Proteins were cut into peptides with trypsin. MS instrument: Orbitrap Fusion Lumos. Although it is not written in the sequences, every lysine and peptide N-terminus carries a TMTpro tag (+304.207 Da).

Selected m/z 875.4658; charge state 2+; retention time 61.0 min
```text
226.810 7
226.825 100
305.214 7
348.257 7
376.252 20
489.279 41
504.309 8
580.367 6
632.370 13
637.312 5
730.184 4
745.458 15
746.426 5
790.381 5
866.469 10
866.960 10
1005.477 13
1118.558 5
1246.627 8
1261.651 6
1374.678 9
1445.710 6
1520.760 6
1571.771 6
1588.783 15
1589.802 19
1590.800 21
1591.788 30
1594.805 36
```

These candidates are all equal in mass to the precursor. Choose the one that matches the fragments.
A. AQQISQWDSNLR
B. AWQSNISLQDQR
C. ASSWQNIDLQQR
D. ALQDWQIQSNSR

Result: A, AQQISQWDSNLR. Matched b and y ion counts: 11 for A, 2 for B, 2 for C and 2 for D.

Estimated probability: 99%
Annotated peaks: 489.279 [y4], 790.381 [y6], 1005.477 [y8], 1118.558 [y9], 1246.627 [y10], 1374.678 [y11], 376.252 [b1], 504.309 [b2], 632.370 [b3], 745.458 [b4], 1261.651 [b8], 1445.710 [b10-NH3], 348.257 [a1], 866.960 [p-NH3^2], 305.214 [tag ion]